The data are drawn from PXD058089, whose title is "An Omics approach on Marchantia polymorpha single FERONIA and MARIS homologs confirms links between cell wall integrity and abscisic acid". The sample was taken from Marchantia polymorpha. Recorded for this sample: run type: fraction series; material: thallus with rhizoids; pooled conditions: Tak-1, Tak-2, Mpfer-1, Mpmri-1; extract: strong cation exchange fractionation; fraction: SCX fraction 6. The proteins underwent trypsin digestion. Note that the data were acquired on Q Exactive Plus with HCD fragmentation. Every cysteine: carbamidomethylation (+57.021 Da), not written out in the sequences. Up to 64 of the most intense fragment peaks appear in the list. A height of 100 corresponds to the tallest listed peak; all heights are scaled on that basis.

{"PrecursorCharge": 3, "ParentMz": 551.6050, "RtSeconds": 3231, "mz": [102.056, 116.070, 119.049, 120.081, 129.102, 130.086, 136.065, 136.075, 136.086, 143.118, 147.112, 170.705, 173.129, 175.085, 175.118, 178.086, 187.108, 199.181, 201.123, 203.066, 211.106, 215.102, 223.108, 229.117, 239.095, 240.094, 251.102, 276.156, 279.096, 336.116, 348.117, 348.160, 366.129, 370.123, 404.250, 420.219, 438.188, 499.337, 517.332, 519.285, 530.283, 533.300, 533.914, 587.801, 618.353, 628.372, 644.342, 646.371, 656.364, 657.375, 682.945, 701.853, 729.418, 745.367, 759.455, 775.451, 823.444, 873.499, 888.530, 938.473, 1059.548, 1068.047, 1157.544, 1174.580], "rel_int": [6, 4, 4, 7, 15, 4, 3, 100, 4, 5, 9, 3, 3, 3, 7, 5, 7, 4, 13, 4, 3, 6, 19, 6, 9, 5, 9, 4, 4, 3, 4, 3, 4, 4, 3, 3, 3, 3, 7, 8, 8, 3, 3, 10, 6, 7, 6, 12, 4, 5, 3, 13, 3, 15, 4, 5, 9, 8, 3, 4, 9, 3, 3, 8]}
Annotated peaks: 147.112 y1 +K; 276.156 y2 +E; 404.250 y3 +K; 517.332 y4 +L; 646.371 y5 +E; 759.455 y6 +I; 873.499 y7 +N; 1059.548 y9 +GE; 530.283 y9++; 1174.580 y10 +D; 587.801 y10++; 644.342 y11++ +L; 701.853 y12++ +D; 745.367 y13++ +S; 251.102 b2 +YS; 366.129 b3 +D; 129.102 y1-H2O; 130.086 y1-NH3; 628.372 y5-H2O; 348.117 b3-H2O; 223.108 a2; 201.123 DL-CO internal; 203.066 SD internal; 229.117 DL internal; 102.056 imm E; 136.075 imm Y
Matches:
1. YSDLDGENIELKEK (very high, 99%)
Mass error: -0.6 ppm; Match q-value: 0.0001; Species: Marchantia polymorpha; Measured neutral mass: 1651.793 Da; Order not shown by the fragments: G6-E7